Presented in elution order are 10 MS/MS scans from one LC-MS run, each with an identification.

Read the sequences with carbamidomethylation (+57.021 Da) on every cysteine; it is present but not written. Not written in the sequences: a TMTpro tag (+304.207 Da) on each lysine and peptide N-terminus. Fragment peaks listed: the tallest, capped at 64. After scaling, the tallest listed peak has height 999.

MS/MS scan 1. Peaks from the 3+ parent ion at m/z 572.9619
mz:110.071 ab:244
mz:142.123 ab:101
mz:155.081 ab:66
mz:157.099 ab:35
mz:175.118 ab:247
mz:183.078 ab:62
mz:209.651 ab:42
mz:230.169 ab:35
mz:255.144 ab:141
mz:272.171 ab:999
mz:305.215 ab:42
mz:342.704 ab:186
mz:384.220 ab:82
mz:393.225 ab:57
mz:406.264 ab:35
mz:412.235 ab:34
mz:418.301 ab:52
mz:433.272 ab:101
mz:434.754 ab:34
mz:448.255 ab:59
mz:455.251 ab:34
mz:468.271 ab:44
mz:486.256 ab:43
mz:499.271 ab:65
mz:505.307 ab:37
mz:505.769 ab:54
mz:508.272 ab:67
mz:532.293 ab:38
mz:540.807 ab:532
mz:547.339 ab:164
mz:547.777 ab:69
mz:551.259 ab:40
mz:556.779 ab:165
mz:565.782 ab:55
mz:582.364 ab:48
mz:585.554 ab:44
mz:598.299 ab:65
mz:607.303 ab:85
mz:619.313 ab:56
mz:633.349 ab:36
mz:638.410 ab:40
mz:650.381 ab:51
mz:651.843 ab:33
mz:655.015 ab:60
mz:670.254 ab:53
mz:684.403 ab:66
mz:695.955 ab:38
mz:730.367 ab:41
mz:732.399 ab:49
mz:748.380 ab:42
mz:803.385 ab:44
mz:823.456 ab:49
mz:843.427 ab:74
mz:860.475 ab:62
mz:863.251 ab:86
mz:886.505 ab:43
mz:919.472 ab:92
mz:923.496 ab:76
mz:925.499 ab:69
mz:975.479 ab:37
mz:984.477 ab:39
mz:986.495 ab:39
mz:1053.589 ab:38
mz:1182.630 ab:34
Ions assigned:
y2 272.171
y1 175.118
immonium H 110.071
b3 2+ 342.704
b7-H2O 2+ 556.779
b2 547.339
y2-NH3 255.144
b8-H2O 2+ 607.303
b4-H2O 2+ 384.220
b6 2+ 508.272
b3 684.403
b6-H2O 2+ 499.271
b4 2+ 393.225
b7 2+ 565.782
b1 418.301
y7 803.385
intact tag 305.215
Peptide candidates: {"IEHTETDTVDPR": 0.99}
Calculated monoisotopic mass: 1715.8651 Da | Share of listed intensity explained: 49% | Residues whose order the peaks leave open: T8-D10

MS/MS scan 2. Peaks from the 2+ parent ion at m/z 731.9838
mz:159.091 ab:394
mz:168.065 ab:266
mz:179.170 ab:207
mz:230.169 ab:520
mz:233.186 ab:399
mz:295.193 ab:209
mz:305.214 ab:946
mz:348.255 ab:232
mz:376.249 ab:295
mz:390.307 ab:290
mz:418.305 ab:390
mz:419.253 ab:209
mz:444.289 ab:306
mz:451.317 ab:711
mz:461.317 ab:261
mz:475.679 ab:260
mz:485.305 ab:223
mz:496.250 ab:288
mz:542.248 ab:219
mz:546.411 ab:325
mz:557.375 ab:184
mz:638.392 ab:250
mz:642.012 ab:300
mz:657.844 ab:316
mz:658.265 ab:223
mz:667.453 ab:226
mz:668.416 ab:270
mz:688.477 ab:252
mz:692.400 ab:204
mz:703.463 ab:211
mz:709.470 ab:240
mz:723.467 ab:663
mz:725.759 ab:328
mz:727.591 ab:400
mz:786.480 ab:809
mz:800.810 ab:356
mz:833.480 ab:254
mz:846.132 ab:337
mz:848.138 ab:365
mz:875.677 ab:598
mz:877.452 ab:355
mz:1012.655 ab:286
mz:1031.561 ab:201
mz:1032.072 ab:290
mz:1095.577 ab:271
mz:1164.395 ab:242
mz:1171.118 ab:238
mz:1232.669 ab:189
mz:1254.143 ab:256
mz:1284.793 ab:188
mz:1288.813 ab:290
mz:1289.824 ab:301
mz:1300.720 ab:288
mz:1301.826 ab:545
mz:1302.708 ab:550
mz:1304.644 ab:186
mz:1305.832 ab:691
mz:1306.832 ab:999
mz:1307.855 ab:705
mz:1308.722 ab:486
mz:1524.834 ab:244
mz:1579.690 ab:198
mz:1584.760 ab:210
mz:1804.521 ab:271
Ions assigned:
intact tag 305.214
b4 786.480
y1 451.317
parent-NH3 2+ 723.467
a2 546.411
b6 1012.655
b1 461.317
b2-NH3 557.375
Peptide candidates: {"RLPDLIK": 0.85}
Calculated monoisotopic mass: 1461.9528 Da | Share of listed intensity explained: 19% | Residues whose order the peaks leave open: L2-D4

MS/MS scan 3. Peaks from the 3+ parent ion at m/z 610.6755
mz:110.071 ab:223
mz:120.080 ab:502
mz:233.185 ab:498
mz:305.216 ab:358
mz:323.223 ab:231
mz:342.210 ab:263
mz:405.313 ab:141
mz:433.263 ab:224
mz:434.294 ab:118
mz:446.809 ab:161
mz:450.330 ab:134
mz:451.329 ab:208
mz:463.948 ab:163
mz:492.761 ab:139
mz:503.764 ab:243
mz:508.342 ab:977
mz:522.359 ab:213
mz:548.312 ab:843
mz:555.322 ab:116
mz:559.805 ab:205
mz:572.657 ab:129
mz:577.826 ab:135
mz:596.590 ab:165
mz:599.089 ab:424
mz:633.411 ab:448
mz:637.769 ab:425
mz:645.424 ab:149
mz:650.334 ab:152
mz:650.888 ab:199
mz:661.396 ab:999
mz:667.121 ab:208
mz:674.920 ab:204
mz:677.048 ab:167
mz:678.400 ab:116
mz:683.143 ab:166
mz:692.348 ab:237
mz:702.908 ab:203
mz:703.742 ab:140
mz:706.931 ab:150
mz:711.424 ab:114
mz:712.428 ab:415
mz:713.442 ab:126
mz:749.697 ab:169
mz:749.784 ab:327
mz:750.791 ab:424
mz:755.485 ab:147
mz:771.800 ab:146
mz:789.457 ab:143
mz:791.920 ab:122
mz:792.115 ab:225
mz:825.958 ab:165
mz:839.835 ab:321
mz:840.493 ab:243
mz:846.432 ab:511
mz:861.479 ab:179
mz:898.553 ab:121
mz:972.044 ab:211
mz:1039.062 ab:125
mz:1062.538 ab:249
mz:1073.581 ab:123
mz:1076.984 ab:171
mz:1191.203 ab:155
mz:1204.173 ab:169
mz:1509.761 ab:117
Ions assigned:
b3 661.396
y2 508.342
b2 548.312
immonium F 120.080
y4 712.428
intact tag 305.216
b4 789.457
y1-NH3 434.294
Peptide candidates: {"WGIQQNSGFGK": 0.98}
Calculated monoisotopic mass: 1829.0081 Da | Share of listed intensity explained: 27% | Residues whose order the peaks leave open: W1-G2, Q5-S7, G8-F9, G10-K11

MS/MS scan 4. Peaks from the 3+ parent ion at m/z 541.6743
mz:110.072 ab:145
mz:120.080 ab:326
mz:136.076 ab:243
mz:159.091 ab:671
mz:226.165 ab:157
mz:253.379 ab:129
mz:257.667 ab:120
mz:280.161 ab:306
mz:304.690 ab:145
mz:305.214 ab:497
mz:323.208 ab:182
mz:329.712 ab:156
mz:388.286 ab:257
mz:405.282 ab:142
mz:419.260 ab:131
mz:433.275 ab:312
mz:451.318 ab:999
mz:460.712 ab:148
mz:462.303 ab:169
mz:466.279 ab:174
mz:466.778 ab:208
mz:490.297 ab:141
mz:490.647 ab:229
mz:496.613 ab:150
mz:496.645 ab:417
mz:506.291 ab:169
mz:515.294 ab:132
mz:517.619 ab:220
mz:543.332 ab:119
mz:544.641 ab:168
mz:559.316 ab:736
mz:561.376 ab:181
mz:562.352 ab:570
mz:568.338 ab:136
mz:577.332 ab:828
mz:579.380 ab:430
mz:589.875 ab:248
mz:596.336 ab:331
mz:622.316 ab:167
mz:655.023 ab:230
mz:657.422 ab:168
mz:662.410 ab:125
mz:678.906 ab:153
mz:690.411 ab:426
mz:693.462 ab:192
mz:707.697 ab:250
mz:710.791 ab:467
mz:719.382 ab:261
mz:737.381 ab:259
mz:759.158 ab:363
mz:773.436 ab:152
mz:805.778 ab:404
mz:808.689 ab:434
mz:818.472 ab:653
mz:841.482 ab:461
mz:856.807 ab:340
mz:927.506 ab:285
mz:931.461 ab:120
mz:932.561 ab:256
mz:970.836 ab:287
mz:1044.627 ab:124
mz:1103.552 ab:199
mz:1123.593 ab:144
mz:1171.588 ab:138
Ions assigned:
y1 451.318
b3 577.332
b3-H2O 559.316
b5 818.472
y2-NH3 562.352
intact tag 305.214
y2 579.380
b4 690.411
a2 462.303
y1 2+ 226.165
b2 490.297
b1 419.260
b7 1044.627
Peptide candidates: {"NASLQLLQK": 0.99}
Calculated monoisotopic mass: 1622.0012 Da | Share of listed intensity explained: 33% | Residues whose order the peaks leave open: none

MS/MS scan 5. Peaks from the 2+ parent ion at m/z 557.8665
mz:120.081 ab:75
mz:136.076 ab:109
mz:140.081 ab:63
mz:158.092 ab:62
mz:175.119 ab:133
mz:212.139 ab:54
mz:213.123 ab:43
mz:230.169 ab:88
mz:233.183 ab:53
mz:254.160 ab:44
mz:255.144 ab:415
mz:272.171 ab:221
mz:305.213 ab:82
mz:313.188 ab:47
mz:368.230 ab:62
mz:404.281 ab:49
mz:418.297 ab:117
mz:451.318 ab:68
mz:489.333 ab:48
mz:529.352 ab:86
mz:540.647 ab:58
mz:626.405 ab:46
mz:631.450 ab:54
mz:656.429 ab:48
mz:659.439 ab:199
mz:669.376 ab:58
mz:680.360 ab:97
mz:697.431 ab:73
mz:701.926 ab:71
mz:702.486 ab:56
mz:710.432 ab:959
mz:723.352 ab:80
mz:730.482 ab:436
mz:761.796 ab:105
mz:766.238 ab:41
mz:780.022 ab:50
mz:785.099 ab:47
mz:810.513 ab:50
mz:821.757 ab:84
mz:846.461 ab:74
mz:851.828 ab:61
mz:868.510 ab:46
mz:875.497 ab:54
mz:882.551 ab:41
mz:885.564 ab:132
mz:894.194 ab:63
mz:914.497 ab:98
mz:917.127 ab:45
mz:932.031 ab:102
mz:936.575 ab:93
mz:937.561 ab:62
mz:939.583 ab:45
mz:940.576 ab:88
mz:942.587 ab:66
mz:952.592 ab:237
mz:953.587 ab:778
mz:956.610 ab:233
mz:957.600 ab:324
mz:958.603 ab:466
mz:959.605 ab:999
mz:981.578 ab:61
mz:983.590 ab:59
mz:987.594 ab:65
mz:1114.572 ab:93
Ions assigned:
b5 730.482
y2-NH3 255.144
y2 272.171
b4 659.439
y1 175.119
b1 418.297
intact tag 305.213
y7 697.431
y1-NH3 158.092
y3-NH3 368.230
a5 702.486
b2 489.333
internal AGLA 313.188
y2-H2O 254.160
Peptide candidates: {"LAGLALPR": 0.95}
Calculated monoisotopic mass: 1113.7195 Da | Share of listed intensity explained: 22% | Residues whose order the peaks leave open: G3-L4

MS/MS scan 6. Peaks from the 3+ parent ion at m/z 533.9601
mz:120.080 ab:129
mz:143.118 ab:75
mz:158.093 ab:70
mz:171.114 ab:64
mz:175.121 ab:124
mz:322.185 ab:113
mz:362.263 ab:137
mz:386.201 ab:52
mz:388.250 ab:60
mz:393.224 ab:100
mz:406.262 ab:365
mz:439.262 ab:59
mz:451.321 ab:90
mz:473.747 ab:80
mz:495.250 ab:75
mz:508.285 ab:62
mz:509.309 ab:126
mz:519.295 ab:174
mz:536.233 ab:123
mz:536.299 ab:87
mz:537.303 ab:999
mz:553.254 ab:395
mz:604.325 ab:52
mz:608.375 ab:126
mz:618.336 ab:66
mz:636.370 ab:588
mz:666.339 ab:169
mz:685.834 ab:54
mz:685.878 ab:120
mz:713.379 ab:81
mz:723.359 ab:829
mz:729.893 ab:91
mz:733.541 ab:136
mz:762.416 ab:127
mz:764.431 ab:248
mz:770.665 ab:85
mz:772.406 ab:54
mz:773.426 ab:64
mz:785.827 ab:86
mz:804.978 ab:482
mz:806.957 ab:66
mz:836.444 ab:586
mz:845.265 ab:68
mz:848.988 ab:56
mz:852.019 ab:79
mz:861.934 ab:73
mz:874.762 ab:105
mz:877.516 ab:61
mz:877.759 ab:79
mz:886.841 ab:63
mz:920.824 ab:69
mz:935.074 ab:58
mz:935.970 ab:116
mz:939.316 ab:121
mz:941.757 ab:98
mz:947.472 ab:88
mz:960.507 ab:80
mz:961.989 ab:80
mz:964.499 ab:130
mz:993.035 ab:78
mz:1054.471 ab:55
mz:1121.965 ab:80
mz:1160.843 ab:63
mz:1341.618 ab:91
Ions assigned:
b2 537.303
y6 723.359
b3 636.370
y7 836.444
y4 553.254
b1 406.262
b4 764.431
b2-H2O 519.295
y5 666.339
y8 964.499
immonium F 120.080
a2 509.309
a3 608.375
y1 175.121
y4-NH3 536.233
y2 322.185
y3 393.224
y8-NH3 947.472
internal LG-CO 143.118
y1-NH3 158.093
internal LG 171.114
b5 877.516
Peptide candidates: {"TMVQLGICAFR": 0.99}
Calculated monoisotopic mass: 1598.8597 Da | Share of listed intensity explained: 60% | Residues whose order the peaks leave open: none

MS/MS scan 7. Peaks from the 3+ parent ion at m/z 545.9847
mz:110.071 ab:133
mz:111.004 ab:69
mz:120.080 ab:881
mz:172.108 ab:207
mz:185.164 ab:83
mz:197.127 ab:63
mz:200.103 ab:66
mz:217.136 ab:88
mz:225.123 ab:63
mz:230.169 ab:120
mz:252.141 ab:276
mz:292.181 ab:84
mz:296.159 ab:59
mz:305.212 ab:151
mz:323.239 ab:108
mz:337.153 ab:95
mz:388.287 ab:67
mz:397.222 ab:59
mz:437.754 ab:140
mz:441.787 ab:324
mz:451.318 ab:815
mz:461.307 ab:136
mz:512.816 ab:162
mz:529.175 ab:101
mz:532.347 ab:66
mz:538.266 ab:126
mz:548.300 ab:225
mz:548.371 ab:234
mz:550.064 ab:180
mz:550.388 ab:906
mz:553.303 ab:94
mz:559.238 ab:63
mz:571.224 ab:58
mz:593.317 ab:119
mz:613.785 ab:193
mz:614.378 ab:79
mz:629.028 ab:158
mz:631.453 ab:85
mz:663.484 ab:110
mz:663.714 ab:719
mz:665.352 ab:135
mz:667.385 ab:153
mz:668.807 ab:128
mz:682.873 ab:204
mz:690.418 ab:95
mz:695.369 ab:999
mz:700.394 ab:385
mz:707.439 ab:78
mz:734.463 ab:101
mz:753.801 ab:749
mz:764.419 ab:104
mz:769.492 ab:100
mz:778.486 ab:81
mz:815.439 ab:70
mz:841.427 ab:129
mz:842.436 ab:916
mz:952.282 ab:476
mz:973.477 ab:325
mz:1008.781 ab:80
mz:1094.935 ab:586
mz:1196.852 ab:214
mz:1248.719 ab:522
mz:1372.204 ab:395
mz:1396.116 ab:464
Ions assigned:
b3 695.369
b4 842.436
y2 550.388
immonium F 120.080
y1 451.318
b5 973.477
b2 548.300
intact tag 305.212
Peptide candidates: {"NEFFMLVK": 0.99}
Calculated monoisotopic mass: 1634.9351 Da | Share of listed intensity explained: 34% | Residues whose order the peaks leave open: N1-E2

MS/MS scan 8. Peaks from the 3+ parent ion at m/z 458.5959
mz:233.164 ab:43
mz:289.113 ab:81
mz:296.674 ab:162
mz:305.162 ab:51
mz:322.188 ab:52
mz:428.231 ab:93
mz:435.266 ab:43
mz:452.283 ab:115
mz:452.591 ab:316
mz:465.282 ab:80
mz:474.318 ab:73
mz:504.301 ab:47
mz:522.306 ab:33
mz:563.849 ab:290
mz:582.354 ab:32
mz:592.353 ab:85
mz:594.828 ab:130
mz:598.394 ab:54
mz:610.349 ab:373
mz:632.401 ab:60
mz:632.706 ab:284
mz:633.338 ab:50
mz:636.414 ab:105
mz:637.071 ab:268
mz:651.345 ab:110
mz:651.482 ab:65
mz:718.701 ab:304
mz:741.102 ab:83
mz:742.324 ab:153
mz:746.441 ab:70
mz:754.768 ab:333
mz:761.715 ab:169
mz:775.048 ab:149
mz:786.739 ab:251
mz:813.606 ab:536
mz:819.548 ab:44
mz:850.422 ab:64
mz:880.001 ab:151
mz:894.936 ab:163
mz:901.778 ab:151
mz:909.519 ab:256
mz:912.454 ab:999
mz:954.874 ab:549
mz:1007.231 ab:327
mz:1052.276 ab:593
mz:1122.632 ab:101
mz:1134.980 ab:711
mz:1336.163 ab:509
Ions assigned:
b3 610.349
parent-H2O 3+ 452.591
b1 452.283
y5 651.345
y2 322.188
y2-NH3 305.162
y5-H2O 633.338
y4-H2O 504.301
y3 435.266
y4 522.306
a3 582.354
Peptide candidates: {"FTGLESIFR": 0.90}
Calculated monoisotopic mass: 1372.7675 Da | Share of listed intensity explained: 13% | Residues whose order the peaks leave open: T2-G3, F8-R9

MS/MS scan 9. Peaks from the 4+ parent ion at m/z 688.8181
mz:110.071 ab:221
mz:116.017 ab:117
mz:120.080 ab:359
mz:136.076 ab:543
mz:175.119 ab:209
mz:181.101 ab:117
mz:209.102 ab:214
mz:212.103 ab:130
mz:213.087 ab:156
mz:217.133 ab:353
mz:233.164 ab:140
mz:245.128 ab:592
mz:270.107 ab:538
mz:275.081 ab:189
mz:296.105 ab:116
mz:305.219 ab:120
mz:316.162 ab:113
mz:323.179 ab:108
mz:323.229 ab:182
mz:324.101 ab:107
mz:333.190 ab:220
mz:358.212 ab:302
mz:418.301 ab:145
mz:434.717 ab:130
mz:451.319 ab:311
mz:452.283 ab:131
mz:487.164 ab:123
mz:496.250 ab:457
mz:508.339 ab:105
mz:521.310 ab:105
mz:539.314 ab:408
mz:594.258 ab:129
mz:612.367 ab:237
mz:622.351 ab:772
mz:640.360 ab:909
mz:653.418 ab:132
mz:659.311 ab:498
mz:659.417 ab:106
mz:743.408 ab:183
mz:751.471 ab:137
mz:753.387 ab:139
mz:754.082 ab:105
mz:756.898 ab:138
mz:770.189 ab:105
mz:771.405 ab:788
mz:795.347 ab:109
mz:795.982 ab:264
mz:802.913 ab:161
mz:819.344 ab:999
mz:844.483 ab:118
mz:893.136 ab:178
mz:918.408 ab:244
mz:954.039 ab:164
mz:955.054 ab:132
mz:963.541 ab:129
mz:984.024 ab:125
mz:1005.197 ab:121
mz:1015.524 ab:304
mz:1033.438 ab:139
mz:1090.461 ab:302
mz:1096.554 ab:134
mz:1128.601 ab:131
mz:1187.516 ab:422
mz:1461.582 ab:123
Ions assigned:
y6 819.344
b3 640.360
b4 771.405
b3-H2O 622.351
y2-NH3 245.128
immonium Y 136.076
internal PGD 270.107
y5 659.311
y4 496.250
y10 1187.516
b2 539.314
immonium F 120.080
b6 1015.524
internal PFL 358.212
y9 1090.461
y7 918.408
a3 612.367
y3 333.190
y1 175.119
internal CN 275.081
a4 743.408
y8 1033.438
b4-H2O 753.387
b1 452.283
b7 1128.601
internal NP 212.103
y10 2+ 594.258
internal CYY 487.164
y12 1461.582
internal YC-CO 296.105
y3-NH3 316.162
internal PFLYCN 795.347
internal YC 324.101
Peptide candidates: {"FSTMPFLYCNPGDVCYYASR": 0.99}
Calculated monoisotopic mass: 2751.2456 Da | Share of listed intensity explained: 70% | Residues whose order the peaks leave open: P5-F6, C9-N10, A18-S19

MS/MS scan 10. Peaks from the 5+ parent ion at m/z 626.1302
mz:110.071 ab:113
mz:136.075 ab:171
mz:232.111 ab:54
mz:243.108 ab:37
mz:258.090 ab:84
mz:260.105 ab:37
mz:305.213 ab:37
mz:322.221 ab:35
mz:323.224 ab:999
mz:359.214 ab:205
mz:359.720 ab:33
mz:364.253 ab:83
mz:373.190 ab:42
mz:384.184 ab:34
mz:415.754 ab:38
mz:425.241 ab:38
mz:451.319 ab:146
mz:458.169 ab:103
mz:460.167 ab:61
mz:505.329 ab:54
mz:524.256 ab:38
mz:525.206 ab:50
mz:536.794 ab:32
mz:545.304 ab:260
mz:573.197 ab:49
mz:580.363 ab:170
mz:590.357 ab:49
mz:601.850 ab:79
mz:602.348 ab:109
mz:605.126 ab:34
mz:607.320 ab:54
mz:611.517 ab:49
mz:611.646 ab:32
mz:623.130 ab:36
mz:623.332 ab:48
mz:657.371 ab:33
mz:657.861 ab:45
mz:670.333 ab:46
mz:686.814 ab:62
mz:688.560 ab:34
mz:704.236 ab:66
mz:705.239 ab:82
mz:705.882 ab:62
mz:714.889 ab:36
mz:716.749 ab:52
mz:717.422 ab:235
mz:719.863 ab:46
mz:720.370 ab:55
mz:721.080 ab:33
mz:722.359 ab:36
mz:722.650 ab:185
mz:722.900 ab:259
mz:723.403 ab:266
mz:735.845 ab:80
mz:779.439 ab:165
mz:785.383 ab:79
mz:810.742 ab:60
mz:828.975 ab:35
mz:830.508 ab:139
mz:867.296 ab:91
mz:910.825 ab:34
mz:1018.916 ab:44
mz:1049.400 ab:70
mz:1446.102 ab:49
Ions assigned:
y9 2+ isotope 723.403
y6 2+ 545.304
y9 2+ 722.900
y3 717.422
y3 2+ 359.214
immonium Y 136.075
y2 580.363
y10 2+ 779.439
y1 451.319
y4 830.508
immonium H 110.071
y7 2+ isotope 602.348
internal PCAE 458.169
y7 2+ 601.850
internal PCAED 573.197
internal LCV 373.190
y4 2+ 415.754
intact tag 305.213
y11 2+ 828.975
y8-NH3 2+ 657.371
y6-NH3 2+ 536.794
Peptide candidates: {"MPCAEDYLSVVLNQLCVLHEK": 0.90}
Calculated monoisotopic mass: 3125.6209 Da | Share of listed intensity explained: 45% | Residues whose order the peaks leave open: M1-V10, N13-Q14, C16-V17

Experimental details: The sample originates from Homo sapiens. Recorded for this sample: run type: fraction series; material: spinal cord tissue; extract: high-pH reversed-phase peptide fraction; fraction: 24. Protein digestion was performed with trypsin. Acquired on Orbitrap Astral with HCD.